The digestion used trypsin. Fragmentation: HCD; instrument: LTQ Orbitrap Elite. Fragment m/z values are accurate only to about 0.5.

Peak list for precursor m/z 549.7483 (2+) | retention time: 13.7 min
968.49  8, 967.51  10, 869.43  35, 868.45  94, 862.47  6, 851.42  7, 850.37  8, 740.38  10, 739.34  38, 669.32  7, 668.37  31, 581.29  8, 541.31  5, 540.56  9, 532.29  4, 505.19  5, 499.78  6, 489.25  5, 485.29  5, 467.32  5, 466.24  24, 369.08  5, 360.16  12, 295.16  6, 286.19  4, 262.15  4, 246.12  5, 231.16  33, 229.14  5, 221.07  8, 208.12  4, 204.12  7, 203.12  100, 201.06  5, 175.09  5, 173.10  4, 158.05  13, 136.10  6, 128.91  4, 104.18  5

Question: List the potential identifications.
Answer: MVEASDGYAR
How sure: 99%
Close rivals: nothing close

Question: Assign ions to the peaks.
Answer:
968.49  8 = ?, 967.51  10 = y9, 869.43  35 = y8 M+1, 868.45  94 = y8, 862.47  6 = ?, 851.42  7 = ?, 850.37  8 = y8-H2O, 740.38  10 = y7 M+1, 739.34  38 = y7, 669.32  7 = y6 M+1, 668.37  31 = y6, 581.29  8 = y5, 541.31  5 = ?, 540.56  9 = parent-H2O²⁺, 532.29  4 = ?, 505.19  5 = ?, 499.78  6 = ?, 489.25  5 = ?, 485.29  5 = ?, 467.32  5 = y4 M+1, 466.24  24 = y4, 369.08  5 = ?, 360.16  12 = b3, 295.16  6 = ?, 286.19  4 = ?, 262.15  4 = ?, 246.12  5 = y2, 231.16  33 = b2, 229.14  5 = y2-NH3, 221.07  8 = ?, 208.12  4 = ?, 204.12  7 = ?, 203.12  100 = a2, 201.06  5 = ?, 175.09  5 = y1, 173.10  4 = ?, 158.05  13 = y1-NH3, 136.10  6 = immonium Y, 128.91  4 = ?, 104.18  5 = ?